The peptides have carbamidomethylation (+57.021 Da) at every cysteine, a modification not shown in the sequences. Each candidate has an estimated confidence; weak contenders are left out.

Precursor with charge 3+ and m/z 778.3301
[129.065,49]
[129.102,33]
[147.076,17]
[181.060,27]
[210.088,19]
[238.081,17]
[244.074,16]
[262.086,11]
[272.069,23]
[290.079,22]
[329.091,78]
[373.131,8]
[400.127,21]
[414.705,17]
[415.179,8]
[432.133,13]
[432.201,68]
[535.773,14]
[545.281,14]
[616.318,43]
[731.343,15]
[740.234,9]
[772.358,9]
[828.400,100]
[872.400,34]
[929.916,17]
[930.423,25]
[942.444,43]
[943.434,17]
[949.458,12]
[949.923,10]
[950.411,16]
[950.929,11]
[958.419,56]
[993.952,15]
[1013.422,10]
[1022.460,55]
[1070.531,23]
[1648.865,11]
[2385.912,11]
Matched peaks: 432.201 [y3] | 545.281 [y4] | 616.318 [y5] | 731.343 [y6] | 828.400 [y7] | 414.705 [y7²⁺] | 942.444 [y8] | 1070.531 [y9] | 535.773 [y9²⁺] | 872.400 [y15²⁺] | 929.916 [y16²⁺] | 958.419 [y17²⁺] | 993.952 [y18²⁺] | 1022.460 [y19²⁺] | 290.079 [b2] | 415.179 [y3-NH3] | 949.923 [y17-NH3²⁺] | 272.069 [b2-H2O] | 329.091 [b3-H2O] | 400.127 [b4-H2O] | 262.086 [a2] | 129.065 [internal GA] | 432.133 [internal DSND] | 930.423 [y16²⁺ 13C]
Best match: ECGAGDSNDDLEKNPDALPCR, 99%
Modifications: only the fixed ones; Molecular formula: C91H145N29O39S2; Calculated mass: 2331.9696 Da; Precursor error: -0.5 ppm; Share of listed intensity explained: 76%; Bond coverage: 12 of 20; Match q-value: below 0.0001; Protein match: Sodium/potassium-transporting ATPase subunit beta-1 (nkb-1, Q93235); Protein's organism: Caenorhabditis elegans; Residues whose order the peaks leave open: E1-C2, S7-E12, P19-R21

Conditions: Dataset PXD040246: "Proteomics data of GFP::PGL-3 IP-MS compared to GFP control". The sample was taken from Caenorhabditis elegans. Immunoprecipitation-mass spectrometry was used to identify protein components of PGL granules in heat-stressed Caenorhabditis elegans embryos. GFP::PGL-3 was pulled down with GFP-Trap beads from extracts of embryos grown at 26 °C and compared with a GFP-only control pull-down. Conditions of this sample: material: embryos; treatment: heat stress (26 °C); extract: GFP-Trap immunoprecipitation. Proteolysis: trypsin. Fragmentation: HCD; instrument: Orbitrap Exploris 480.